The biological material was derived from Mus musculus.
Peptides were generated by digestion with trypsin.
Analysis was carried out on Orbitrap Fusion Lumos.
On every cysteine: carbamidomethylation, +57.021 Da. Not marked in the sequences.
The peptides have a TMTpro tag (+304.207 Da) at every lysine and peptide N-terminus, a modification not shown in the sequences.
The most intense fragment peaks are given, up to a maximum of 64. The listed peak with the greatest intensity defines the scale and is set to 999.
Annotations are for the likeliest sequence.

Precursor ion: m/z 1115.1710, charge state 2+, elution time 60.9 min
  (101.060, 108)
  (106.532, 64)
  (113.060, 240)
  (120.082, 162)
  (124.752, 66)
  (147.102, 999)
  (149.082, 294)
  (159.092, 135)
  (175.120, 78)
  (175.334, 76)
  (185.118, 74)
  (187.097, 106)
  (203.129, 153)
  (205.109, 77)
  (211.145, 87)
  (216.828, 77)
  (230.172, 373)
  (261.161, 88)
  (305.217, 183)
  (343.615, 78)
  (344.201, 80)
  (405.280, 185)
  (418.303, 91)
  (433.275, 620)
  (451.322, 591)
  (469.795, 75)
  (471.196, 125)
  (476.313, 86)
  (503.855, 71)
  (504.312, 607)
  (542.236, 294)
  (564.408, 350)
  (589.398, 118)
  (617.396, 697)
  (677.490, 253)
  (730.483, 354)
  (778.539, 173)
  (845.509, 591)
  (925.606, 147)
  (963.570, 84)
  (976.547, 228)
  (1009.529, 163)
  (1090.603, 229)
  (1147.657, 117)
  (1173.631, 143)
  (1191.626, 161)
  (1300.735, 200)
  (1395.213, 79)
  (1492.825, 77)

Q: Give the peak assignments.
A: 451.322 = y1 | 564.408 = y2 | 677.490 = y3 | 778.539 = y4 | 925.606 = y5 | 433.275 = b1 | 504.312 = b2 | 617.396 = b3 | 730.483 = b4 | 845.509 = b5 | 976.547 = b6 | 1090.603 = b7 | 1173.631 = b8-H2O | 405.280 = a1 | 476.313 = a2 | 589.398 = a3 | 261.161 = internal LF | 120.082 = immonium F | 305.217 = cleaved tag

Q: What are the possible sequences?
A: QALIDMNTLFTLLK
Conf.: 99%

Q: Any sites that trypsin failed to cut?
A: Zero.